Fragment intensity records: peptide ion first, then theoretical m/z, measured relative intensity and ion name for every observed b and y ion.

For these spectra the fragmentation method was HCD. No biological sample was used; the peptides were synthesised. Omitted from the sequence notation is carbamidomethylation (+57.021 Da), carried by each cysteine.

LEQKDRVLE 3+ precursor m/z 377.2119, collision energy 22
148.060	94	y1
243.134	39	b2
261.145	13	y2
380.222	15	y6++
385.711	6	b6++
435.246	56	b7++
444.251	44	y7++
491.788	63	b8++
508.772	100	y8++
631.341	11	y5
759.436	9	y6

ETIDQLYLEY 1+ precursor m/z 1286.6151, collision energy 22
231.098	1	b2
311.124	2	y2
344.182	2	b3
424.208	2	y3
459.209	3	b4
587.267	31	b5
587.271	31	y4
700.351	91	b6
700.355	91	y5
863.415	94	b7
943.441	5	y7
976.499	88	b8
1056.525	3	y8
1105.541	100	b9

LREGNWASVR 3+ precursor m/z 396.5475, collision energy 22
175.119	5	y1
181.113	3	y3++
216.632	3	y4++
228.632	1	b4++
270.192	2	b2
274.187	6	y2
285.653	2	b5++
309.672	4	y5++
361.219	100	y3
378.693	9	b6++
399.235	1	b3
414.212	2	b7++
432.257	49	y4
456.257	2	b4
457.728	1	b8++
537.776	3	y9++
570.299	28	b5
618.336	5	y5
756.379	15	b6
827.416	1	b7

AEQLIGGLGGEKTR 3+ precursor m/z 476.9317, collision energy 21
175.119	1	y1
201.087	31	b2
276.167	1	y2
295.666	1	y5++
324.177	2	y6++
329.146	24	b3
380.719	1	y7++
409.230	8	y8++
437.741	74	y9++
442.230	15	b4
494.283	70	y10++
533.304	1	y4
550.825	71	y11++
555.314	7	b5
590.326	1	y5
612.335	1	b6
614.854	100	y12++
647.347	3	y6
679.375	4	y13++
760.431	1	y7
817.453	1	y8
874.474	4	y9
987.558	1	y10

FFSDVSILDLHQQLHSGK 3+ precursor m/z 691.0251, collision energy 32
147.113	6	y1
204.134	6	y2
291.166	41	y3
295.144	51	b2
382.176	8	b3
428.225	28	y4
467.746	12	y8++
497.203	10	b4
524.288	17	y9++
541.309	14	y5
581.802	10	y10++
596.271	2	b5
638.344	24	y11++
669.368	13	y6
683.304	2	b6
694.886	16	y12++
738.402	58	y13++
787.936	29	y14++
796.388	2	b7
797.426	23	y7
845.450	17	y15++
888.966	100	y16++
934.471	38	b16++
934.485	38	y8
962.500	18	y17++
962.981	19	b17++
1047.569	22	y9
1162.596	31	y10
1275.680	31	y11
1388.765	6	y12
1475.797	8	y13

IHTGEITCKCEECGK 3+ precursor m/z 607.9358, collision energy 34
147.113	100	y1
204.134	60	y2
251.150	81	b2
364.165	62	y3
493.208	22	y4
538.262	18	b5
622.250	13	y5
735.805	28	y12++
782.281	54	y6
786.329	41	y13++
910.376	17	y7
912.424	12	b8
1070.406	14	y8
1171.454	35	y9

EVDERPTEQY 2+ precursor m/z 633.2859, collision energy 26
182.081	63	y1
229.118	27	b2
310.140	22	y2
344.145	4	b3
542.749	31	b9++
629.289	28	b5
637.283	24	y5
793.384	14	y6
827.389	12	b7
922.427	14	y7
956.432	59	b8
1037.453	100	y8
1084.491	37	b9

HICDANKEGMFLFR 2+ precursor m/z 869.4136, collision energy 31
175.119	12	y1
251.150	66	b2
322.187	5	y2
411.181	5	b3
435.271	5	y3
526.208	15	b4
571.295	1	y9++
582.340	4	y4
597.245	8	b5
606.813	3	y10++
664.327	3	y11++
711.288	5	b6
713.380	3	y5
744.342	34	y12++
770.402	25	y6
800.884	32	y13++
839.383	6	b7
899.444	21	y7
968.425	2	b8
1025.447	1	b9
1027.539	13	y8
1141.582	16	y9
1156.487	2	b10
1212.619	25	y10
1303.556	2	b11
1327.646	19	y11
1416.640	1	b12
1487.677	100	y12
1563.708	2	b13
1600.761	12	y13

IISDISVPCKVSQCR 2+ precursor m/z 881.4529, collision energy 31
175.119	9	y1
227.175	15	b2
429.234	19	b4
517.747	10	y8++
550.240	11	y4
667.339	11	y11++
768.369	15	y13++
1034.487	100	y8
1133.555	6	y9
1220.587	27	y10
1535.730	9	y13

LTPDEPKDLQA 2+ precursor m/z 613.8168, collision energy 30
215.139	34	b2
218.114	8	y2
331.198	2	y3
427.219	1	b4
446.225	1	y4
448.722	4	b8++
505.264	1	b9++
506.751	100	y9++
556.261	1	b5
557.275	5	y10++
569.293	1	b10++
574.320	3	y5
671.372	46	y6
800.415	13	y7
896.436	2	b8
915.442	16	y8
1009.520	2	b9
1012.495	37	y9
1113.542	1	y10

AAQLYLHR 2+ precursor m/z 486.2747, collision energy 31
136.074	8	Y immonium
143.081	29	b2
175.119	29	y1
271.140	40	b3
294.666	5	y4++
312.178	27	y2
351.208	3	y5++
384.224	7	b4
415.238	8	y6++
425.262	39	y3
450.756	12	y7++
547.287	2	b5
588.325	100	y4
660.372	1	b6
701.409	90	y5
797.430	1	b7
829.468	34	y6
900.505	3	y7

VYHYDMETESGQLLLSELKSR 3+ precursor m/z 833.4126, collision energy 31
175.119	11	y1
262.151	13	y2
360.206	11	y6++
400.198	34	b3
416.748	12	y7++
473.290	10	y8++
503.330	23	y4
632.373	13	y5
665.888	8	y12++
678.288	9	b5
719.405	87	y6
809.329	10	b6
832.489	100	y7
938.371	14	b7
945.573	64	y8
968.488	14	y17++
1050.020	17	y18++
1058.657	23	y9
1118.549	16	y19++
1168.462	21	b9
1243.737	9	y11
1440.574	16	b12
1553.658	16	b13

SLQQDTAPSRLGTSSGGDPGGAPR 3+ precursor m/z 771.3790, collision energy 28
201.123	15	b2
272.172	2	y2
277.656	8	y6++
329.182	11	b3
400.230	1	y4
435.707	1	y10++
457.241	5	b4
457.252	5	y5
542.773	1	b10++
554.305	100	y6
572.267	2	b5
669.331	2	y7
673.315	2	b6
692.850	1	y15++
726.353	5	y8
736.366	2	y16++
744.352	3	b7
765.381	1	b15++
783.374	7	y9
784.892	66	y17++
820.411	26	y18++
870.406	5	y10
870.935	35	y19++
928.437	37	b9
928.443	37	b19++
928.448	37	y20++
957.438	4	y11
985.464	1	b21++
992.478	41	y21++
1056.507	8	y22++
1058.486	1	y12
1084.538	1	b10
1115.508	3	y13
1228.592	1	y14
1254.644	1	b12

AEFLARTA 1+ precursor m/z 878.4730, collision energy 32
191.103	8	y2
201.087	30	b2
348.155	100	b3
418.241	10	y4
461.239	32	b4
532.277	12	b5
678.393	85	y6
688.378	58	b6
789.425	10	b7
807.436	64	y7